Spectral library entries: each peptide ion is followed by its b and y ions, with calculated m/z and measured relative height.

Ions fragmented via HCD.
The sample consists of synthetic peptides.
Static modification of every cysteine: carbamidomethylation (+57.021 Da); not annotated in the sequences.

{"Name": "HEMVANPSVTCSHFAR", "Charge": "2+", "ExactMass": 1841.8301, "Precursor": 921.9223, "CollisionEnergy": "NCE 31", "peaks": [[267.11,0.54,"b2"],[398.15,0.25,"b3"],[497.22,0.25,"b4"],[568.25,0.19,"b5"],[682.30,0.20,"b6"],[878.39,0.15,"y7"],[1064.49,0.10,"y9"],[1161.55,1.00,"y10"],[1275.59,0.32,"y11"],[1346.63,0.51,"y12"],[1445.70,0.23,"y13"],[1576.74,0.29,"y14"],[1705.78,0.10,"y15"]]}

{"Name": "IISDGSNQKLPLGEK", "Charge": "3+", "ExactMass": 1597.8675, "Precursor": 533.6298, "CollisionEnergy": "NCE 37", "peaks": [[147.11,0.23,"y1"],[227.18,0.14,"b2"],[276.16,0.06,"y2"],[333.18,0.40,"y3"],[446.26,0.12,"y4"],[513.80,0.04,"y9^2+"],[543.31,1.00,"y5"],[557.32,0.04,"y10^2+"],[577.31,0.05,"b11^2+"],[585.83,0.26,"y11^2+"],[643.34,0.09,"y12^2+"],[656.40,0.36,"y6"],[686.86,0.34,"y13^2+"],[743.40,0.08,"y14^2+"],[784.49,0.20,"y7"],[912.55,0.05,"y8"],[943.48,0.02,"b9"],[1026.59,0.06,"y9"],[1113.63,0.02,"y10"],[1153.62,0.01,"b11"],[1170.65,0.03,"y11"],[1372.71,0.01,"y13"]]}

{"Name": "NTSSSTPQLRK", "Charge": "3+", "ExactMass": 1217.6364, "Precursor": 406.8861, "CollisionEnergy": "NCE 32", "peaks": [[147.11,0.14,"y1"],[216.10,0.09,"b2"],[303.21,0.07,"y2"],[321.21,0.56,"y5^2+"],[371.73,0.19,"y6^2+"],[416.30,0.20,"y3"],[458.76,0.09,"y8^2+"],[502.28,0.17,"y9^2+"],[544.36,0.13,"y4"],[641.41,1.00,"y5"],[742.46,0.12,"y6"],[829.49,0.07,"y7"],[916.52,0.07,"y8"]]}

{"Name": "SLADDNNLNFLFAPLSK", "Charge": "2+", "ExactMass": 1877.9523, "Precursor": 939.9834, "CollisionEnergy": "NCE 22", "peaks": [[147.11,0.04,"y1"],[201.12,0.10,"b2"],[234.14,0.10,"y2"],[272.16,0.05,"b3"],[347.23,0.02,"y3"],[387.19,0.04,"b4"],[444.28,1.00,"y4"],[502.21,0.05,"b5"],[515.32,0.57,"y5"],[616.26,0.03,"b6"],[662.39,0.30,"y6"],[689.38,0.01,"y12^2+"],[730.30,0.04,"b7"],[746.89,0.01,"y13^2+"],[775.47,0.19,"y7"],[804.41,0.03,"y14^2+"],[839.93,0.13,"y15^2+"],[843.38,0.08,"b8"],[896.47,0.01,"y16^2+"],[922.54,0.12,"y8"],[957.43,0.04,"b9"],[1036.58,0.22,"y9"],[1104.50,0.06,"b10"],[1149.67,0.08,"y10"],[1217.58,0.06,"b11"],[1263.71,0.05,"y11"],[1364.65,0.08,"b12"],[1377.75,0.04,"y12"],[1435.69,0.12,"b13"],[1492.78,0.04,"y13"],[1607.81,0.03,"y14"],[1645.82,0.01,"b15"],[1678.84,0.02,"y15"],[1732.85,0.01,"b16"]]}

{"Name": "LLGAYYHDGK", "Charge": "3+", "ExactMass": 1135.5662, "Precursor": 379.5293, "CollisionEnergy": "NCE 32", "peaks": [[147.11,0.38,"y1"],[204.13,0.44,"y2"],[227.18,0.09,"b2"],[228.61,0.05,"y4^2+"],[310.15,0.04,"y5^2+"],[319.16,0.42,"y3"],[391.68,0.26,"y6^2+"],[427.20,0.13,"y7^2+"],[455.71,0.16,"y8^2+"],[456.22,1.00,"y4"],[512.25,0.02,"y9^2+"],[619.28,0.75,"y5"],[782.35,0.48,"y6"],[853.38,0.09,"y7"],[910.41,0.31,"y8"]]}

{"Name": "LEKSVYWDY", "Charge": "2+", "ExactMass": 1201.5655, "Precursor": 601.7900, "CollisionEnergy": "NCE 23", "peaks": [[182.08,0.88,"y1"],[243.13,0.35,"b2"],[297.11,0.98,"y2"],[371.23,0.05,"b3"],[453.74,0.09,"b7^2+"],[458.26,0.04,"b4"],[483.19,0.31,"y3"],[511.25,0.85,"b8^2+"],[557.33,0.30,"b5"],[646.25,0.23,"y4"],[720.39,0.58,"b6"],[745.32,0.01,"y5"],[832.35,0.04,"y6"],[906.47,0.72,"b7"],[960.45,0.55,"y7"],[1021.50,1.00,"b8"],[1089.49,0.18,"y8"]]}